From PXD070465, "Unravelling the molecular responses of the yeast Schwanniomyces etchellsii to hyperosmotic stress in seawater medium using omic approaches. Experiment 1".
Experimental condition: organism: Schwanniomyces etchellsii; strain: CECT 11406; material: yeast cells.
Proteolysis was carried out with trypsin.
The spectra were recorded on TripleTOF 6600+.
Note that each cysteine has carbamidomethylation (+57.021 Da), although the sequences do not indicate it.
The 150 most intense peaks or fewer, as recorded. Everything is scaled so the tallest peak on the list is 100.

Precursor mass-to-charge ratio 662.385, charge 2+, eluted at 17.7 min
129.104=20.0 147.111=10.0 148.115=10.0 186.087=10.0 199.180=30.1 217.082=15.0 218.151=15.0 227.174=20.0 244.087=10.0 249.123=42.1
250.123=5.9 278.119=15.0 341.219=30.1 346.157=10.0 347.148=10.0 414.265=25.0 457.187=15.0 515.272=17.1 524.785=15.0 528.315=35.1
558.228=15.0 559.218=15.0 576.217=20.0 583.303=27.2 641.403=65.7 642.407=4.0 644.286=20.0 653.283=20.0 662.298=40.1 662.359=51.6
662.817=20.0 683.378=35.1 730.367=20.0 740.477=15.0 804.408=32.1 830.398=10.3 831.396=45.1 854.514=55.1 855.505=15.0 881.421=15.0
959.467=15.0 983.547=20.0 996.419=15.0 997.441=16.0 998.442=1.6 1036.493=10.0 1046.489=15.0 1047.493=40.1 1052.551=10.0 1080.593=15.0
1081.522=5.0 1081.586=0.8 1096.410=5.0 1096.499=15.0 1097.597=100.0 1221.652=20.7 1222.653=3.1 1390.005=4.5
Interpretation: IINENVINPVAK (prob. 99%)
Calculated mass: 1322.7558 Da | Matched intensity: 40% | Bonds covered: 9 of 11 | Residues the ladder does not order: P9-V10
Fragment annotation: y1 +K (147.111), y2 +A (218.151), y4 +PV (414.265), y5 +N (528.315), y6 +I (641.403), y7 +V (740.477), y8 +N (854.514), y9 +E (983.547), y10 +N (1097.597), b2 +II (227.174), b3 +N (341.219), b6 +ENV (683.378), y1-H2O (129.104), a2 (199.180), y6 iso1 (642.407)